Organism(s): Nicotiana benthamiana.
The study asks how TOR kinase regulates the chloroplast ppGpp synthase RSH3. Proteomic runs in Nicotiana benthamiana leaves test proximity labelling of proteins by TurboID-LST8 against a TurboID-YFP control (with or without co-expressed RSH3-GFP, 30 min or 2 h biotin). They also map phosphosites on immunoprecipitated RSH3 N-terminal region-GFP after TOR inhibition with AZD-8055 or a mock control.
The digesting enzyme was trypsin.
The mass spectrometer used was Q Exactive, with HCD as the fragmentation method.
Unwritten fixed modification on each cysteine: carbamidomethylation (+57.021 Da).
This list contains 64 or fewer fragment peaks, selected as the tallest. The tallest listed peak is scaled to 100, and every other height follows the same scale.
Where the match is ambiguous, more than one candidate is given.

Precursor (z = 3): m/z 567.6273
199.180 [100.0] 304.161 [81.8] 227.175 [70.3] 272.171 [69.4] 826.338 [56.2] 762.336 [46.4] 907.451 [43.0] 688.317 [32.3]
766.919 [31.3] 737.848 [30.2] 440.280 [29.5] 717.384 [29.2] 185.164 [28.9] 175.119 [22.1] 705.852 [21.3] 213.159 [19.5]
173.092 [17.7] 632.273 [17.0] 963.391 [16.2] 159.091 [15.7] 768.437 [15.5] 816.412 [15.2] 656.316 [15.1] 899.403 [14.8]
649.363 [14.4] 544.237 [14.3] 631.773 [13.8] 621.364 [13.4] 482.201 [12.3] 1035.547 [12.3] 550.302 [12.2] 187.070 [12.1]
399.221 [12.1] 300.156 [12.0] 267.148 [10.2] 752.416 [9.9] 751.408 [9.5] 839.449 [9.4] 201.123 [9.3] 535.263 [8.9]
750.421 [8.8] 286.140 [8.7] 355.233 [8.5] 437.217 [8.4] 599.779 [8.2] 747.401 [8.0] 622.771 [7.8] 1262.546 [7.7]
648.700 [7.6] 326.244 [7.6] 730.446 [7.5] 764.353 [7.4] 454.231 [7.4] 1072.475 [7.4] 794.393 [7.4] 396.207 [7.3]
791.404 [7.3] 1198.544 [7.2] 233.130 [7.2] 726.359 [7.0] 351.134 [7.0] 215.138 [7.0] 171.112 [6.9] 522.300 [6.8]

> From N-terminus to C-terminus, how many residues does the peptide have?
Residues: 14.

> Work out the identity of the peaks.
175.119: y1
304.161: y2
826.338: y6
963.391: y7
482.201: y7++
1262.546: y10
631.773: y10++
688.317: y11++
737.848: y12++
794.393: y13++
227.175: b2
326.244: b3
762.336: y6-CH4SO
899.403: y7-CH4SO
1198.544: y10-CH4SO
599.779: y10-CH4SO++
622.771: y10-H2O++
656.316: y11-CH4SO++
705.852: y12-CH4SO++
199.180: a2
300.156: IEG internal
399.221: VIEG internal
632.273: y10++ isotope

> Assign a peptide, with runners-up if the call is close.
ILVIEGLHPM[Oxidation]YDER (confidence 99%)

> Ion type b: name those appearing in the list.
b2 and b3.